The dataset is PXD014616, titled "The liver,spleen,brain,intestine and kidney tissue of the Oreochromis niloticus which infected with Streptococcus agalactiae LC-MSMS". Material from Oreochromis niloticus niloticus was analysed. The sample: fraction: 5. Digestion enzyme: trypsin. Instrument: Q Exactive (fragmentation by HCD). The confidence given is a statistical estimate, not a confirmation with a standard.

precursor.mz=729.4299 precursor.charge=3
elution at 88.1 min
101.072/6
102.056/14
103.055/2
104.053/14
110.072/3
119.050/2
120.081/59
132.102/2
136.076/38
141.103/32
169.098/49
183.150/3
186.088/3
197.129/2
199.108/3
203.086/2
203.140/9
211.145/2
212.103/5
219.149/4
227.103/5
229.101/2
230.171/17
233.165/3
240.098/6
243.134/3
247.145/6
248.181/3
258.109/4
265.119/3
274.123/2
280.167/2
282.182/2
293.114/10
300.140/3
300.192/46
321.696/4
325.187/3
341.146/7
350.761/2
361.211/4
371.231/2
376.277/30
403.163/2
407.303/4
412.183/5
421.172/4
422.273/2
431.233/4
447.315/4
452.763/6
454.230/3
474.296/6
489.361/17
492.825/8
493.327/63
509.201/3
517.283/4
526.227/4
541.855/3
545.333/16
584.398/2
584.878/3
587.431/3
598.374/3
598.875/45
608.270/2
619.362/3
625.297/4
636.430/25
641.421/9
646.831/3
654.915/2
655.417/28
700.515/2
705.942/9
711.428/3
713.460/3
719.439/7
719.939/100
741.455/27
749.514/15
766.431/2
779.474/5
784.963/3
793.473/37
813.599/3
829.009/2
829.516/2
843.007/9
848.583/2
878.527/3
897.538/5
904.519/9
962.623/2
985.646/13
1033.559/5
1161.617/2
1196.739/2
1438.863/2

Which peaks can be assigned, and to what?
ion	m/z
y1 +L	132.102
y2 +A	203.140
y3 +P	300.192
y4 +M	431.233
b1 +(tmt)-K(tmt)	587.431
b2 +L	700.515
b2++	350.761
b3 +I	813.599
b3++	407.303
b5 +GD	985.646
b5++	493.327
b6++ +P	541.855
b7 +N	1196.739
b7++	598.875
b8++ +L	655.417
b9 +E	1438.863
b9++	719.939
b10++ +F	793.473
b11++ +V	843.007
b12++ +A	878.527
y3-H2O	282.182
b9-NH3++	711.428
b10-NH3++	784.963
int PA-CO	141.103
int PA	169.098
int AM	203.086
int PN	212.103
int FV-CO	219.149
int MP	229.101
int LE	243.134
int FV	247.145
int AMP	300.140
int PNL	325.187
int PNLE	454.230
Imm-E	102.056
Imm-M	104.053
Imm-F	120.081
intact tag	230.171

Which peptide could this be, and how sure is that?
(tmt)-K(tmt)LIGDPNLEFVAMPAL
Estimated probability: 0.99
Close rivals: none in contention

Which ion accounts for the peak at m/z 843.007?
m/z 843.007 is assigned as b11++, that is, the first 11 residues (KLIGDPNLEFV), charge 2+.